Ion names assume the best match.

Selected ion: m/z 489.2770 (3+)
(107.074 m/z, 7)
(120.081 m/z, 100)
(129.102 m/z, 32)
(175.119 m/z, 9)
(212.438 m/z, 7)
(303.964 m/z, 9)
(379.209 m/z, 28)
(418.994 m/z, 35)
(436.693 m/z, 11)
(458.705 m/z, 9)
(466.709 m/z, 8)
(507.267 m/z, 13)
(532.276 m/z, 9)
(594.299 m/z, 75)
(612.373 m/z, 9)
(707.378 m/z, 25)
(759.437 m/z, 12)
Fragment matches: 120.08 [imm(F)], 175.12 [y1], 379.21 [y3], 507.27 [y4], 532.28 [internal PLSSF], 594.30 [y5], 612.37 [b6], 707.38 [y6], 759.44 [b7]
Interpretation: KVPLSSFLSQFGR
Certainty: secure
Chemical formula: C68H108N18O18
Monoisotopic mass: 1464.8089 Da
Intensity explained: 70%
Cleavages seen: 6 of 12
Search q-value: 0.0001

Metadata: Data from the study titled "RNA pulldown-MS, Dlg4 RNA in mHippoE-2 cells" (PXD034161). The sample was sourced from Mus musculus. Experimental condition: strain: mHippoE-2; material: hippocampal cell line lysate; extract: RNA pulldown, streptavidin-agarose, biotin elution. The protease used was trypsin. Recorded on Q Exactive HF.